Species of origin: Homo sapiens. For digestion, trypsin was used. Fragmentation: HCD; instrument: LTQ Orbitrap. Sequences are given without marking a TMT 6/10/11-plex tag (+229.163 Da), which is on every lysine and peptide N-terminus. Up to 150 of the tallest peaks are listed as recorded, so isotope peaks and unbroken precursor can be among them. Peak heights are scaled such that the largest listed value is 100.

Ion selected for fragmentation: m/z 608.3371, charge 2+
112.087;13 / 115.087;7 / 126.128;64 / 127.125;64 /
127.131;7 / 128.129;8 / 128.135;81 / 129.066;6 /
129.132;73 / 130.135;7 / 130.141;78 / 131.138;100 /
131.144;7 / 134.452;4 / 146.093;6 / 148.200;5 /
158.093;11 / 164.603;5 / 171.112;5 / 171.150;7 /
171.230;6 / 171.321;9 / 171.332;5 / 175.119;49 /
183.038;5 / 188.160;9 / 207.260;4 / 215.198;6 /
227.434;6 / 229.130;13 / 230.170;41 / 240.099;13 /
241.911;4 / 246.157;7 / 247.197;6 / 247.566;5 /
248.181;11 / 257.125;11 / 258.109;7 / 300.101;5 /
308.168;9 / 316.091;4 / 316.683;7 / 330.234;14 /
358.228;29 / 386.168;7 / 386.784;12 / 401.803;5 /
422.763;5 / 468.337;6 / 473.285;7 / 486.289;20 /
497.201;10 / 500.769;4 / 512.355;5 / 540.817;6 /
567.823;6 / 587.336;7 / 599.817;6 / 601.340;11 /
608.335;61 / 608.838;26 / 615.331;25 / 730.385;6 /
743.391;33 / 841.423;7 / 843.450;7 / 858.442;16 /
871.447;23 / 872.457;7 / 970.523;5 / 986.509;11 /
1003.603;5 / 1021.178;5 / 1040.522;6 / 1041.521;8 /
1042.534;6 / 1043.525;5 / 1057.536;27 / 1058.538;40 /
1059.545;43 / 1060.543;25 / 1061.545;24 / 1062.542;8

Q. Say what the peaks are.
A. 131.138 reporter, 128.135 reporter, 130.141 reporter, 129.132 reporter, 126.128 reporter, 127.125 reporter, 608.335 p++, 175.119 y1, 230.170 whole tag, 743.391 b4, 358.228 b1, 608.838 p++ M+1, 615.331 b3, 871.447 b5, 486.289 b2, 858.442 y7, 330.234 a1, 229.130 y2-NH3, 112.087 R-NH3 immonium, 158.093 y1-NH3, 601.340 y5, 128.129 reporter, 587.336 a3, 473.285 y4, 130.135 reporter, 841.423 y7-NH3, 131.144 reporter, 872.457 b5 M+1, 246.157 y2, 127.131 reporter, 386.168 internal QEQ, 843.450 a5, 599.817 p-NH3++, 730.385 y6, 970.523 b6

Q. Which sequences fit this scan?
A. QQEQQVAR
Confidence in the match: 99%

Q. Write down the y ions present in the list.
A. y1, y2, y4, y5, y6 and y7.

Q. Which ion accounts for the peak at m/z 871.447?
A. mz=871.447; ion=b5; description=the first 5 residues (QQEQQ), charge 1+

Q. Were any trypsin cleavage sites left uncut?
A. No.

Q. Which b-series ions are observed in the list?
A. b1, b2, b3, b4, b5 and b6.